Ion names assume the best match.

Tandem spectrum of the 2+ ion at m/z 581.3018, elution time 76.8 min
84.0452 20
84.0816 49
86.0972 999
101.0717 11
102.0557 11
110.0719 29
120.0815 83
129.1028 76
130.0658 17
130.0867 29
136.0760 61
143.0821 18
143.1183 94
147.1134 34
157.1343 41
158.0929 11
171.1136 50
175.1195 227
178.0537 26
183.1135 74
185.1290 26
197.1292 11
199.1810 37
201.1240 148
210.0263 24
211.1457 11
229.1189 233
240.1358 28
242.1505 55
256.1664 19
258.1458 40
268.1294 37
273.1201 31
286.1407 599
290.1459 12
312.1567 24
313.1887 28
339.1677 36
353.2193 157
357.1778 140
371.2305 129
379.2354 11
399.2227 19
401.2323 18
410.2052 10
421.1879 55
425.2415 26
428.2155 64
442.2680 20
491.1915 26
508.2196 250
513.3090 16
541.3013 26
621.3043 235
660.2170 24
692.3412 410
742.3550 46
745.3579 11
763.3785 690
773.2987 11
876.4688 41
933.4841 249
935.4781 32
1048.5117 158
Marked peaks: 175.1195 -> y1+ +R, 290.1459 -> y2+ +D, 421.1879 -> y3+ +M, 508.2196 -> y4+ +S, 621.3043 -> y5+ +L, 692.3412 -> y6+ +A, 763.3785 -> y7+ +A, 876.4688 -> y8+ +L, 933.4841 -> y9+ +G, 1048.5117 -> y10+ +D, 229.1189 -> b2+ +ID, 286.1407 -> b3+ +G, 399.2227 -> b4+ +L, 541.3013 -> b6+ +AA, 158.0929 -> y1-NH3+, 273.1201 -> y2-NH3+, 491.1915 -> y4-NH3+, 268.1294 -> b3-H2O+, 201.1240 -> a2+, 258.1458 -> a3+, 371.2305 -> a4+, 143.0821 -> AA internal, 143.1183 -> GL-CO internal, 157.1343 -> LA-CO internal, 171.1136 -> GL internal, 185.1290 -> LA internal, 242.1505 -> GLA internal, 256.1664 -> LAA internal, 313.1887 -> GLAA internal, 357.1778 -> DGLA internal, 86.0972 -> immonium L/I
Plausible peptides:
1. IDGLAALSMDR | 0.99
Molecular formula: C48H84N14O17S; Precursor error: +2.7 ppm; Explained intensity: 82%; Backbone bonds with an ion: 10 of 10; Protein's organism: Homo sapiens; Stretches of unproven order: none

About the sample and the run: The sample under study is from Homo sapiens. Sample conditions: treatment: SP1 motif DNA; method: label-free; reduction/alkylation: DTT and iodoacetamide. Enzyme: trypsin. Fragmentation by HCD.